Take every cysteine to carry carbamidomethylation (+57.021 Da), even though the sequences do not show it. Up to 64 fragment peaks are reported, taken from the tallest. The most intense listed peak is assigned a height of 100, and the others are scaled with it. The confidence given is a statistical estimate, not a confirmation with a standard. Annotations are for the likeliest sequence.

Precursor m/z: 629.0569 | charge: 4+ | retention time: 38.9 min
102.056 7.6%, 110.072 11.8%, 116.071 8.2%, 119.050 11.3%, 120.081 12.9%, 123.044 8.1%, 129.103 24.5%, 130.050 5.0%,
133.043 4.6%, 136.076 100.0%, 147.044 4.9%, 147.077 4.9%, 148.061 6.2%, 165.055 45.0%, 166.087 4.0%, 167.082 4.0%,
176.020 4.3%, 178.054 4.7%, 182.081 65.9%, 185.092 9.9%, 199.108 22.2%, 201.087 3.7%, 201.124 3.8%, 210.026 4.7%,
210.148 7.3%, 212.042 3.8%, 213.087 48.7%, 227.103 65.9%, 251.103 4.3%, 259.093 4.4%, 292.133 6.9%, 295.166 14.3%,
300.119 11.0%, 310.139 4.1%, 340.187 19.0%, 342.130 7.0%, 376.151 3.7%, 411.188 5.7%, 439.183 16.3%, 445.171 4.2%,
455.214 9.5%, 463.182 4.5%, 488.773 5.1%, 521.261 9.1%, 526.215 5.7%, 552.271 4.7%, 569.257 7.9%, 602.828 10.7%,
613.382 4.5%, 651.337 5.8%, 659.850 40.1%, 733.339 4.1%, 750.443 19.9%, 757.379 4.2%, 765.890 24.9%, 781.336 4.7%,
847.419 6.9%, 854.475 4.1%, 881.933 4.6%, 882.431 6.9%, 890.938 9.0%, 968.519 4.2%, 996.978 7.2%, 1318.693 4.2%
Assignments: 182.081 (y1 +Y), 295.166 (y2 +L), 521.261 (y4 +PE), 733.339 (y6 +PD), 613.382 (b5), 750.443 (b6 +H), 488.773 (b8++ +PE), 602.828 (b10++ +ID), 1318.693 (b11 +N), 659.850 (b11++), 765.890 (b13++ +PD), 847.419 (b14++ +Y), 890.938 (b15++ +S), 996.978 (b17++ +PD), 651.337 (b11-NH3++), 757.379 (b13-NH3++), 881.933 (b15-H2O++), 882.431 (b15-NH3++), 167.082 (internal SP-H2O), 185.092 (internal SP), 199.108 (internal PE-CO), 213.087 (internal PD), 227.103 (internal PE), 251.103 (internal YS), 300.119 (internal SPD), 310.139 (internal PDP), 340.187 (internal PEI), 342.130 (internal DPE), 376.151 (internal PDY), 439.183 (internal PDPE), 455.214 (internal PEID), 463.182 (internal PDYS), 552.271 (internal PDPEL), 569.257 (internal PEIDN), 102.056 (imm. E), 110.072 (imm. H), 136.076 (imm. Y)
ID: KGKWIHPEIDNPDYSPDPELY (confidence 99%)
Formula: C116H165N27O36
Theoretical neutral mass: 2512.1911 Da
Explained intensity: 74%
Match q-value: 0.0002
Stretches of unproven order: K1-I5, P7-E8, I9-D10, P12-D13, P16-D17, P18-E19

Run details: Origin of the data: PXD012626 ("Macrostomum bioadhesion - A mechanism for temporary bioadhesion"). The sample was obtained from Macrostomum lignano. Enzyme used for proteolysis: Lys-N. Recorded with HCD fragmentation (instrument: Q Exactive).